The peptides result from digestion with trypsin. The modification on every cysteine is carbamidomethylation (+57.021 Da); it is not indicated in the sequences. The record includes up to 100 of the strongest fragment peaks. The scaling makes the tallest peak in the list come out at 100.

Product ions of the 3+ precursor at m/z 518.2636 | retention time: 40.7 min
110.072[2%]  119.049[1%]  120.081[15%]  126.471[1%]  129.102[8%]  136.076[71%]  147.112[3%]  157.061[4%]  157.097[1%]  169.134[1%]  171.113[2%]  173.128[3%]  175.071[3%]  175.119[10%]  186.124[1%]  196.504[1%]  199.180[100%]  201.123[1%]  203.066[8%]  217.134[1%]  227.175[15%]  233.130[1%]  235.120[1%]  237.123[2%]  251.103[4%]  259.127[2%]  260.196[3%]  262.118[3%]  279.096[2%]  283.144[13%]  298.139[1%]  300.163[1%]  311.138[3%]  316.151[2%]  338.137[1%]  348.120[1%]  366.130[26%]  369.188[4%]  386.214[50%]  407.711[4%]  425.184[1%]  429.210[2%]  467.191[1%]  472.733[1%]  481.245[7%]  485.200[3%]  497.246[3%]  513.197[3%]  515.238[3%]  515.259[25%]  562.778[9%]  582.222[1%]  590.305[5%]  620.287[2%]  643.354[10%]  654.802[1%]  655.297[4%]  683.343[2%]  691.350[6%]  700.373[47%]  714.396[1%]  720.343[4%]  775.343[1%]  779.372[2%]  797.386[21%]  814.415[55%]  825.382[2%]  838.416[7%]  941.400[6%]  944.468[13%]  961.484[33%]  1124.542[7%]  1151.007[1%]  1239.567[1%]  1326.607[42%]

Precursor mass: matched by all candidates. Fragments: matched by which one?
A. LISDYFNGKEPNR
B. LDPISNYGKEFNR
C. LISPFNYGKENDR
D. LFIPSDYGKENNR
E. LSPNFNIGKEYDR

Which one? A, LISDYFNGKEPNR.

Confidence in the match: firm
What each peak is: 120.081 (imm F), 136.076 (imm Y), 173.128 (IS-CO internal), 175.071 (SD-CO internal), 175.119 (y1+), 186.124 (GK internal), 199.180 (a2+), 201.123 (IS internal), 203.066 (SD internal), 227.175 (b2+), 251.103 (DY-CO internal), 262.118 (FN internal), 279.096 (DY internal), 283.144 (YF-CO internal), 298.139 (ISD-H2O internal), 300.163 (NGK internal), 311.138 (YF internal), 316.151 (ISD internal), 348.120 (SDY-H2O internal), 366.130 (SDY internal), 369.188 (y3-NH3+), 386.214 (y3+), 407.711 (y7++), 425.184 (YFN internal), 429.210 (NGKE internal), 472.733 (y8-NH3++), 481.245 (y8++), 497.246 (y4-H2O+), 513.197 (SDYF internal), 515.259 (y4+), 562.778 (y9++), 620.287 (y10++), 643.354 (y5+), 654.802 (y11-H2O++), 655.297 (y11-NH3++), 683.343 (y6-NH3+), 700.373 (y6+), 720.343 (y12++), 797.386 (y7-NH3+), 814.415 (y7+), 961.484 (y8+), 1124.542 (y9+), 1239.567 (y10+), 1326.607 (y11+)